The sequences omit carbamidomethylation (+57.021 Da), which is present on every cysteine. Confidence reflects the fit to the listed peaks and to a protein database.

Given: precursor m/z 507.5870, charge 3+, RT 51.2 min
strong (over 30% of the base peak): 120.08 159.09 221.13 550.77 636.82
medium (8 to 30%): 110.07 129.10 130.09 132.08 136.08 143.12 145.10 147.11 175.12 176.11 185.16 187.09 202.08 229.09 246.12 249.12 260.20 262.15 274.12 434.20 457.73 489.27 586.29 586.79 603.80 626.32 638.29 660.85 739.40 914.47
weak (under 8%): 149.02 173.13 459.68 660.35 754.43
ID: TFTAWCNSHLRK
Confidence in the match: confident, 99%
Precursor mass error: +2.5 ppm | Cleavages seen: 6 of 11 | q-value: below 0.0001
Peak assignments:
imm H 110.07
imm F 120.08
y1-18 129.10
y1-17 130.09
y1 147.11
imm W 159.09
int. NS 202.08
a2 221.13
b2 249.12
y7^2 457.73
y8^2 550.77
y9^2 586.29
y9^2 13C 586.79
y10^2 636.82
y6 754.43

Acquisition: Origin (species): Mus musculus. Proteolytic enzyme: trypsin. The spectra come from Q Exactive, and fragmentation was by HCD.